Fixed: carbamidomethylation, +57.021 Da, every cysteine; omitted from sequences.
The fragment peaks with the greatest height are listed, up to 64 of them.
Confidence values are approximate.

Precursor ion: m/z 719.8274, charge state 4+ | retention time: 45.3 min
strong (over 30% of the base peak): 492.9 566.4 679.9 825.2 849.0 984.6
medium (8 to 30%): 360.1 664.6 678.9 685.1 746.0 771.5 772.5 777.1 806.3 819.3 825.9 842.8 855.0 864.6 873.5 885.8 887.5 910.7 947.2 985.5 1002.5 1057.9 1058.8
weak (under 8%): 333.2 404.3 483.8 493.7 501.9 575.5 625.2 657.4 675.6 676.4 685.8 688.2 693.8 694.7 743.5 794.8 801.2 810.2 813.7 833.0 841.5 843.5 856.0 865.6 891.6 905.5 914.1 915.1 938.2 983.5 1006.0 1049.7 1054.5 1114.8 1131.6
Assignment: no reliable match
Measured neutral mass: 2875.280 Da

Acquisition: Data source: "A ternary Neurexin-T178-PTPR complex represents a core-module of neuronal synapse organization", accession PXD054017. Species listed for the study: Mus musculus and Rattus norvegicus. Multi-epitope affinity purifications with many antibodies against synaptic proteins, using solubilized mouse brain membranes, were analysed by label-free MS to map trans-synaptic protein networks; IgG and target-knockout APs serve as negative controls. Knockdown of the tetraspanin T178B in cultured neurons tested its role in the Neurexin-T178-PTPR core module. Experimental condition: material: brain membrane fraction; treatment: affinity purification with anti-NXPH3; method: Orbitrap Elite, CID top10. Proteolysis was carried out with trypsin. Fragmentation method: CID. MS2 resolution: low (0.5 m/z tolerance).